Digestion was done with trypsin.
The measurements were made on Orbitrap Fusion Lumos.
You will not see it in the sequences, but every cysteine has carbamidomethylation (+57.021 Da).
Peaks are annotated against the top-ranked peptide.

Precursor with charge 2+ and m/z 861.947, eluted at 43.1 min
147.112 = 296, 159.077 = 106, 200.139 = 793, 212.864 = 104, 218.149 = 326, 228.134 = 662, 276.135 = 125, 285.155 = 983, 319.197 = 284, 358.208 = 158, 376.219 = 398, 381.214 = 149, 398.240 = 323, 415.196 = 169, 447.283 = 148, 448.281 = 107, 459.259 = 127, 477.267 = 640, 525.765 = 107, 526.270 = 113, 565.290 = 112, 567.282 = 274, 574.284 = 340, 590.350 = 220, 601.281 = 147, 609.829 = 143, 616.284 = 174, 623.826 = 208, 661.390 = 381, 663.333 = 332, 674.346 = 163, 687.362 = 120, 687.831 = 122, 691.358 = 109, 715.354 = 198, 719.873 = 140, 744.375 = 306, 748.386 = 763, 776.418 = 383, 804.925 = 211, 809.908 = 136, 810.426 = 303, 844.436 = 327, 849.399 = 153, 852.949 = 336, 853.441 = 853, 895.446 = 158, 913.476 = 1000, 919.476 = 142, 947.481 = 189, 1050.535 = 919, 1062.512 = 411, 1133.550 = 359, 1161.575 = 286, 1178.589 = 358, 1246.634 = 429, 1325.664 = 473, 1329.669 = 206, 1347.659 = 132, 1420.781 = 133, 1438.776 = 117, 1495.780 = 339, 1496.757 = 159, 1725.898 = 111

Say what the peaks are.
147.11 → y1 +K
218.15 → y2 +A
319.20 → y3 +T
376.22 → y4 +G
477.27 → y5 +T
590.35 → y6 +I
661.39 → y7 +A
776.42 → y8 +D
913.48 → y9 +H
1050.54 → y10 +H
525.77 → y10++
1178.59 → y11 +Q
1325.66 → y12 +F
663.33 → y12++
719.87 → y13++ +L
1495.78 → y14 +G
748.39 → y14++
804.93 → y15++ +L
228.13 → b2 +NL
285.16 → b3 +G
398.24 → b4 +L
810.43 → b7 +FQH
947.48 → b8 +H
1062.51 → b9 +D
1133.55 → b10 +A
567.28 → b10++
1246.63 → b11 +I
623.83 → b11++
1347.66 → b12 +T
674.35 → b12++
358.21 → y4-H2O
459.26 → y5-H2O
1161.58 → y11-NH3
381.21 → b4-NH3
1329.67 → b12-H2O
744.38 → b14-H2O++
200.14 → a2
852.95 → precursor-H2O++
853.44 → precursor-NH3++
159.08 → internal TG
276.14 → internal FQ
526.27 → y10++ 13C

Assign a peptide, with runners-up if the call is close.
NLGLFQHHDAITGTAK
Reliability: almost certain